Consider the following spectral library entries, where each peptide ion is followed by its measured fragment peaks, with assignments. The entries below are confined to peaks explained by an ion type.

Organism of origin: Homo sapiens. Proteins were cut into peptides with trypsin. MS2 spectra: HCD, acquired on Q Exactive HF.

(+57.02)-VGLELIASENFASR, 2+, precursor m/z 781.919
	881.417 , 1000 "y8"
	129.103 , 864 "a1"
	456.247 , 787 "b4"
	214.120 , 783 "b2"
	994.504 , 670 "y9"
	569.332 , 391 "b5"
	810.378 , 381 "y7"
	120.082 , 347 "imm F"
	1107.581 , 334 "y10"
	1236.630 , 317 "y11"
	327.205 , 302 "b3"
	175.120 , 217 "y1"
	594.303 , 144 "y5"
	1406.732 , 143 "y13"
Confidence in the match: 0.90